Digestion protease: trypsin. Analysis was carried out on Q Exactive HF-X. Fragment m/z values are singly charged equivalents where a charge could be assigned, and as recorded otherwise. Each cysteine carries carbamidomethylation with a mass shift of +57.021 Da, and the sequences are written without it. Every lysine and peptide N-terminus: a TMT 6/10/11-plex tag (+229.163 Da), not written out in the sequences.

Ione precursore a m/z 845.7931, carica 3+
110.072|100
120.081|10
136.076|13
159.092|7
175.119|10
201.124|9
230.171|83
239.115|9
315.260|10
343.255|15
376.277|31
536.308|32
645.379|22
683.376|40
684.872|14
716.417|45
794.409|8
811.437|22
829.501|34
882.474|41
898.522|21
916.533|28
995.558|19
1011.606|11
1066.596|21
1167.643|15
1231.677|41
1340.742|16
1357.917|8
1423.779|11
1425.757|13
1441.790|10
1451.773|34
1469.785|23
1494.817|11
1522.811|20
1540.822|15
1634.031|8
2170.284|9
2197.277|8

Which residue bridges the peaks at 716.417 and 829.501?
Taking the difference yields 113.084, in agreement with leucine or isoleucine (L/I), residue mass 113.084.

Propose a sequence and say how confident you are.
ISNTAISISDHTALAQFCK
Chance of being right: 99%

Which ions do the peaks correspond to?
110.072,imm. H
120.081,imm. F
201.124,int(IS)
230.171,intact tag
239.115,int(HT)
315.260,a1
343.255,b1
376.277,y1
536.308,y2
645.379,b4
683.376,y3
684.872,b11²⁺
716.417,b5
794.409,y4-NH3
811.437,y4
829.501,b6
882.474,y5
898.522,b7-H2O
916.533,b7
995.558,y6
1011.606,b8-H2O
1066.596,y7
1167.643,y8
1231.677,b10
1441.790,a12
1451.773,b12-H2O
1469.785,b12
1522.811,b13-H2O
1540.822,b13